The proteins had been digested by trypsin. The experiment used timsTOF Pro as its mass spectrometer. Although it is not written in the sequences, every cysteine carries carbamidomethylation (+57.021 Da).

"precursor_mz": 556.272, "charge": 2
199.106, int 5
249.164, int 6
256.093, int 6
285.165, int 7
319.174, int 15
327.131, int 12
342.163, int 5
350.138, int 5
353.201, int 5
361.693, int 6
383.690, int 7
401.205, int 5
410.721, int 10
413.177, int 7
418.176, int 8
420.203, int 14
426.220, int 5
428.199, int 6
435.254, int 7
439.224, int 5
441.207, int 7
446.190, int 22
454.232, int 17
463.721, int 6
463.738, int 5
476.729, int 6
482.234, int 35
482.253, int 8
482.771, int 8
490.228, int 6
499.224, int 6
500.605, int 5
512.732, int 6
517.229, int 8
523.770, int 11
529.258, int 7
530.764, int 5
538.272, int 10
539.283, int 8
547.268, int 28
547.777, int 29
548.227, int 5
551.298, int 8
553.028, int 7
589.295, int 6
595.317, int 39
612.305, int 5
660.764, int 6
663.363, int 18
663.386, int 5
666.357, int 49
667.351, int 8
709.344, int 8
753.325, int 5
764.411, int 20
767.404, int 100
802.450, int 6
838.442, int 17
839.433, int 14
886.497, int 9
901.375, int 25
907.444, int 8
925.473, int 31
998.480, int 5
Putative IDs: {"DASATAIYGSR": "50%", "DASATALYGSR": "50%"}
These differ only by I and L, which have the same mass.
Fragment annotation (best match):
319.17: y3
482.23: y4
595.32: y5
666.36: y6
767.40: y7
838.44: y8
925.47: y9
446.19: b5
517.23: b6
410.72: y8-18^2
454.23: y9-18^2
256.09: b3-18
327.13: b4-18
499.22: b6-18
612.31: b7-18
547.27: parent-18^2